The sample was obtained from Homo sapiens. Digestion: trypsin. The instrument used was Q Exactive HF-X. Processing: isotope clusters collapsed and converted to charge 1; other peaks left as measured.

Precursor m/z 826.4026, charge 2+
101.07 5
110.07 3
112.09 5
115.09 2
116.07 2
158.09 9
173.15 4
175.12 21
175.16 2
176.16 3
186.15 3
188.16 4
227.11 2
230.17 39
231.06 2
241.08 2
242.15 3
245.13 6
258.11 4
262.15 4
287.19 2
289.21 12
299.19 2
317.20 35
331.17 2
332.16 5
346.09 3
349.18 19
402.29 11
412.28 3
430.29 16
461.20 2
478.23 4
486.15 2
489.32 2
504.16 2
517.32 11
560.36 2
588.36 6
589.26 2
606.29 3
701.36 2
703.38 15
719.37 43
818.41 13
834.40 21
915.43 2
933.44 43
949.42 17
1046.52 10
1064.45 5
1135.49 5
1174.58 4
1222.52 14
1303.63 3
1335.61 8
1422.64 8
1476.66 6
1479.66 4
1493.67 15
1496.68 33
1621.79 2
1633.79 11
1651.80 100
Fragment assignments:
mz,ion
175.12,y1 +R
262.15,y2 +S
349.18,y3 +S
478.23,y4 +E
606.29,y5 +Q
719.37,y6 +L
834.40,y7 +D
949.42,y8 +D
1064.45,y9 +D
1135.49,y10 +A
1222.52,y11 +S
1335.61,y12 +I
317.20,b1 +(+229.16)-S
430.29,b2 +I
517.32,b3 +S
588.36,b4 +A
703.38,b5 +D
818.41,b6 +D
933.44,b7 +D
1046.52,b8 +L
1174.58,b9 +Q
1303.63,b10 +E
158.09,y1-NH3
245.13,y2-NH3
331.17,y3-H2O
332.16,y3-NH3
461.20,y4-NH3
589.26,y5-NH3
701.36,y6-H2O
412.28,b2-H2O
915.43,b7-H2O
289.21,a1
402.29,a2
489.32,a3
560.36,a4
1651.80,prec
231.06,int(DD)
242.15,int(LQ)
258.11,int(QE)
346.09,int(DDD)
101.07,Imm-Q
112.09,Imm-R-NH3
230.17,cleaved tag
First choice: (+229.16)-SISADDDLQESSR [99%]
Mods: a TMT 6/10/11-plex tag on the N-terminus; Elemental formula: C63[13C]4H111N18[15N]O29; Precursor mass error: +0.4 ppm; Explained intensity: 83%; Source protein: Negative elongation factor E (NELFE, P18615); Position in protein: 113-125; Species: Homo sapiens; Precursor neutral mass: 1650.791 Da; Residues the ladder does not order: none